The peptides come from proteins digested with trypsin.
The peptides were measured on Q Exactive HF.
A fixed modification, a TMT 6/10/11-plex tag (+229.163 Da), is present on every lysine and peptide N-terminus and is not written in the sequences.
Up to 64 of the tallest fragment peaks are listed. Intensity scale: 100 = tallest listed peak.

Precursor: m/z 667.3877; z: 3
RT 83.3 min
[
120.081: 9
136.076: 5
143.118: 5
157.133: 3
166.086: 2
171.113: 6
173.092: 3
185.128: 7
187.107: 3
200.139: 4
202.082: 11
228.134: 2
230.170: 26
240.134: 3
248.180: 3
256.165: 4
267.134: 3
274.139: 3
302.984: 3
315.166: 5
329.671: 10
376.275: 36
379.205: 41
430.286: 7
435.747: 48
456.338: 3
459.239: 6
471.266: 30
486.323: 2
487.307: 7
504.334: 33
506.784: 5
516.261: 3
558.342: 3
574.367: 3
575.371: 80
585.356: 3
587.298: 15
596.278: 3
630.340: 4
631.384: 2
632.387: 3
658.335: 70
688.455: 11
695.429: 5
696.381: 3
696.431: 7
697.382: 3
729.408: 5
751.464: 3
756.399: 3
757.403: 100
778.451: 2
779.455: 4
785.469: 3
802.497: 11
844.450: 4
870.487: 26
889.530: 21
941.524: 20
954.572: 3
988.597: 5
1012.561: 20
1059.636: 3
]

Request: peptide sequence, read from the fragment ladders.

The neutral mass of the precursor (m/z 667.3877, 3+) is 1999.141 Da.

Take water plus a proton (19.018) as the start and read the y series from the C-terminus:
y1 376.275: +357.257 = K(+229.16)
y2 504.334: +128.059 = Q
y3 575.371: +71.037 = A
y4 688.455: +113.084 = L/I
y5 802.497: +114.042 = N
y6 889.530: +87.033 = S
y7 988.597: +99.067 = V
y8 1059.636: +71.039 = A
The last y ion falls 940.51 short of MH+, which corresponds to residues not identified by this step

b fragments, read from the N-terminus, starting with one proton (1.007):
b2 459.239: +458.232 = a mass that would fit D + N, after taking off the terminal +229.16
b3 516.261: +57.022 = G
b4 587.298: +71.037 = A
b5 658.335: +71.037 = A
b6 757.403: +99.068 = V
b7 870.487: +113.084 = L/I
b8 941.524: +71.037 = A
b9 1012.561: +71.037 = A

The steps fix [458.232]GAAVLAAVSNLAQK, where a mass stands for residues that they leave open. Any L could be I.

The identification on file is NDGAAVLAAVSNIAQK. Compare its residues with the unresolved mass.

458.232 = (tmt)-ND (calculated 458.233)
Total: 1999.147 Da calculated, 1999.141 Da from the precursor.

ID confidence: almost certain
Fragment ions:
143.118  int(AV-28)
157.133  int(LA-28)
171.113  int(AV)
185.128  int(LA)
187.107  int(VS)
200.139  int(NI-28)
202.082  int(SN)
228.134  int(NI)
230.170  whole tag
256.165  int(LAA)
315.166  int(SNI)
376.275  y1
459.239  b2
486.323  y2-18
487.307  y2-17
504.334  y2
516.261  b3
558.342  y3-17
575.371  y3
587.298  b4
630.340  a5
658.335  b5
688.455  y4
729.408  a6
757.403  b6
785.469  y5-17
802.497  y5
870.487  b7
889.530  y6
941.524  b8
988.597  y7
1012.561  b9
1059.636  y8